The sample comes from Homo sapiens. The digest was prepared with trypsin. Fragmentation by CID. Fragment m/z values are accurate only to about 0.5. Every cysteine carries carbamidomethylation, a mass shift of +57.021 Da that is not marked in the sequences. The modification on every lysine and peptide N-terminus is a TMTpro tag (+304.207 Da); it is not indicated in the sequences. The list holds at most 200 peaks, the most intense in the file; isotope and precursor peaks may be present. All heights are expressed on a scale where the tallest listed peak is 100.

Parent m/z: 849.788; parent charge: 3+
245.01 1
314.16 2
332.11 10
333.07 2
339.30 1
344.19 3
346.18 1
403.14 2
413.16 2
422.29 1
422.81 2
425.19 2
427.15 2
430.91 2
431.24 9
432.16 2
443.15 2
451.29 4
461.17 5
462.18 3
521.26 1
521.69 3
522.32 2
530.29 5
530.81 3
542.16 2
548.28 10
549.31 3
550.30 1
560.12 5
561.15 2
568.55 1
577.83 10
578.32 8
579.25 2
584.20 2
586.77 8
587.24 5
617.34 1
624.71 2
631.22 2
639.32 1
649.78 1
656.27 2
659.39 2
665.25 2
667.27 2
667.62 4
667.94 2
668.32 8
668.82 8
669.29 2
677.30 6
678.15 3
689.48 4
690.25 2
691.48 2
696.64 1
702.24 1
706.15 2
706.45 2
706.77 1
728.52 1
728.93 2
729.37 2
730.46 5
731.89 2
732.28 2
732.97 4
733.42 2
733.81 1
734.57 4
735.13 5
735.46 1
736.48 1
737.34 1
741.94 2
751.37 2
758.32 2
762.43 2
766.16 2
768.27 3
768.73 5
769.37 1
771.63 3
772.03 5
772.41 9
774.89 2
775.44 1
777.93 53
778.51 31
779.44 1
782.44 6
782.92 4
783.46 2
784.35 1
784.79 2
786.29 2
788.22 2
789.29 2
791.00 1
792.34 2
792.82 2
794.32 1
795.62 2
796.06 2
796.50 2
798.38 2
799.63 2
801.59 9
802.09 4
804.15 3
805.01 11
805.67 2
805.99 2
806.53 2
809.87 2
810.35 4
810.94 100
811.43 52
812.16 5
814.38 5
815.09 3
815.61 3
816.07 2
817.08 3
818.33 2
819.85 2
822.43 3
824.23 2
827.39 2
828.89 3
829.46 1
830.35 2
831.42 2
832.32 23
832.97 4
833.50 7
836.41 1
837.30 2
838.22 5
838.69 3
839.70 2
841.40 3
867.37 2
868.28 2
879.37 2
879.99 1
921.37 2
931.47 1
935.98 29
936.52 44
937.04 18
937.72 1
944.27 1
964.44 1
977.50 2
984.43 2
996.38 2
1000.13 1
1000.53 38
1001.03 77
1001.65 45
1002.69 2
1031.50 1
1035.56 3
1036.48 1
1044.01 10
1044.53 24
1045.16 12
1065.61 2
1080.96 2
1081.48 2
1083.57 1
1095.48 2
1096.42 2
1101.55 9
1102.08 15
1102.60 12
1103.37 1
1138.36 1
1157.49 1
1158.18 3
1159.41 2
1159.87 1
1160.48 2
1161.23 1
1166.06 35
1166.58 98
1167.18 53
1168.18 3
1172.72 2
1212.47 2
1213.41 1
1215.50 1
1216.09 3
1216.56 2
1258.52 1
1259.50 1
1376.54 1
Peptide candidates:
1) QLAILDTLYEVHGLESDEVV: 99%
Formula: C108[13C]7H184N24[15N]2O38 | Cleavages seen: 8 of 19 | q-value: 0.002 | Protein: Pleckstrin homology domain-containing family A member 8 (PLEKHA8, Q96JA3) | Organism: Homo sapiens | Order not fixed by the main ion series: Q1-L2, A3-I4, L5-L8, Y9-L14
Peak assignments: 461.17: y4; 548.28: y5; 677.30: y6; 1001.65: y18++; 730.46: b4; 1172.72: b8; 936.52: b14++; 1001.03: b15++; 1044.53: b16++; 1102.08: b17++; 1166.58: b18++; 772.41: y7-H2O; 549.31: y5 isotope; 678.15: y6 isotope